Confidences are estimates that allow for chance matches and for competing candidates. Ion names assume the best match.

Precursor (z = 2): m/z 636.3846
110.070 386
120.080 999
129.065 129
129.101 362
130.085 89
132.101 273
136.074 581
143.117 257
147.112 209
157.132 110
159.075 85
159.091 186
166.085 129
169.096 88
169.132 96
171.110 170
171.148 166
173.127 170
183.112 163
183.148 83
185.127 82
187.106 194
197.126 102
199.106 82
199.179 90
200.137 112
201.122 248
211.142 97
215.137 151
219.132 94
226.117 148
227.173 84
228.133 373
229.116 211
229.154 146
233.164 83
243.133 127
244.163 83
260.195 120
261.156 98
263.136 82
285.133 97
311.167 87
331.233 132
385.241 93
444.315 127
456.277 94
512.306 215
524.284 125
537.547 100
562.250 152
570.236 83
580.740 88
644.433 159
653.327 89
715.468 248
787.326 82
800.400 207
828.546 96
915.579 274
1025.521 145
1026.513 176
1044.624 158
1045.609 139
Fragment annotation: 147.11 [y1], 260.20 [y2], 331.23 [y3], 444.32 [y4], 644.43 [y6], 715.47 [y7], 828.55 [y8], 915.58 [y9], 1044.62 [y10], 129.07 [b2], 228.13 [b3], 129.10 [y1-H2O], 130.09 [y1-NH3], 200.14 [a3], 385.24 [int(IASI)]
Candidate peptides:
  GAVESIASILAIK	very strong
Modifications: none | Theoretical neutral mass: 1270.7497 Da | Precursor error: +3.9 ppm | Share of listed intensity explained: 25% | Cleavages seen: 10 of 12 | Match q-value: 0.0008

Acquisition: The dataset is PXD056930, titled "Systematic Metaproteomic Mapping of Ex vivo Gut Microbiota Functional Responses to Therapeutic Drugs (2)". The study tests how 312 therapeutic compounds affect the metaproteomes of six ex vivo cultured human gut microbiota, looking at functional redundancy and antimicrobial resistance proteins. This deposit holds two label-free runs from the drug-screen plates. The sample: organism: human gut metagenome; material: feces (ex vivo cultured gut microbiota). The protease used was trypsin. Mass spectrometer: Orbitrap Exploris 480. Fragmentation method: HCD.